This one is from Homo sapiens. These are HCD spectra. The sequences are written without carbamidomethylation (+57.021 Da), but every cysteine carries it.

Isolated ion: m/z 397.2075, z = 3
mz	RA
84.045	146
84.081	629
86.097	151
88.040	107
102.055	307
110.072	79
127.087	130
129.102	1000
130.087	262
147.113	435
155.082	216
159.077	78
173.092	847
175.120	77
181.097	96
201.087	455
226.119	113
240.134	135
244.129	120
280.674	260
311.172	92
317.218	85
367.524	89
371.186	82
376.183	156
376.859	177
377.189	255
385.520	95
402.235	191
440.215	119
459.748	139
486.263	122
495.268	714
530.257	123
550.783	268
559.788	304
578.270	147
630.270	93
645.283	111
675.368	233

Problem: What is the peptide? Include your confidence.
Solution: AEADKN[+0.9840]DKAVK, confident, 99%

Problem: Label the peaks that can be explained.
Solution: 84.045 -> immonium E-H2O, 84.081 -> immonium K-NH3, 88.040 -> immonium D, 102.055 -> immonium E, 129.102 -> y1-H2O, 130.087 -> y1-NH3, 147.113 -> y1, 173.092 -> a2, 201.087 -> b2, 244.129 -> a3, 280.674 -> y5++, 317.218 -> y3, 402.235 -> y7++, 459.748 -> y8++, 486.263 -> y9-H2O++, 495.268 -> y9++, 550.783 -> y10-H2O++, 559.788 -> y10++, 630.270 -> b6, 675.368 -> y6

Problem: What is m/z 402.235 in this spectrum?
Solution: Ion y7++ is the peak at m/z 402.235: the last 7 residues (KNDKAVK), charge 2+.

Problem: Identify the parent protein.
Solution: Heat shock protein HSP 90-beta (HSP90AB1, P08238), residues 642 to 652 (other genes whose proteins hold it: 1).

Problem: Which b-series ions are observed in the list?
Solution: b2 and b6.

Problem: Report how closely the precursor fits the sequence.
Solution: The calculated m/z is 397.2068, so the error is +1.7 ppm.